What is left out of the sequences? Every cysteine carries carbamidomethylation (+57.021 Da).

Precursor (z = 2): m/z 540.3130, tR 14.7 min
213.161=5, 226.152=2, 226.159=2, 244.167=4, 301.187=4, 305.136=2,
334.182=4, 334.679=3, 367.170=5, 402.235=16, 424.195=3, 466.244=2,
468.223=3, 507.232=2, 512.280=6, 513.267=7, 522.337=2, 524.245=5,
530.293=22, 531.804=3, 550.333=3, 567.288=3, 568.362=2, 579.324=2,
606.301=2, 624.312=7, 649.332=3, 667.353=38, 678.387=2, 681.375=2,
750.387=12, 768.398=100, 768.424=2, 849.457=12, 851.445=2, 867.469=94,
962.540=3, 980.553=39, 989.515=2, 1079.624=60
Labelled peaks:
- 768.398: y7+
- 867.469: y8+
- 1079.624: precursor+
- 980.553: y9+
- 667.353: y6+
- 530.293: y5+
- 402.235: y4+
- 849.457: y8-H2O+
- 750.387: y7-H2O+
- 513.267: y5-NH3+
- 512.280: y5-H2O+
- 367.170: internal THQ
- 213.161: b2+
- 334.182: y6++
- 301.187: y3+
- 244.167: y2+
- 962.540: y9-H2O+
- 550.333: b5+
- 468.223: internal THQT
- 424.195: internal HQTG
- 649.332: y6-H2O+
- 531.804: precursor-NH3++
- 466.244: internal VTHQ
- 678.387: b6+
- 522.337: a5+
Candidate peptides:
* VLVTHQTGPK | confident
Molecular formula: C48H82N14O14
Precursor error: -1.9 ppm
Cleavages seen: 8 of 9
Taxon: Caulobacter vibrioides
Neutral mass: 1078.611 Da
Order not fixed by the main ion series: P9-K10

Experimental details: The sample was obtained from Caulobacter vibrioides NA1000. Experimental condition: strain: NA1000; material: whole cells. Proteins were cut into peptides with trypsin. For these measurements the instrument was timsTOF Pro.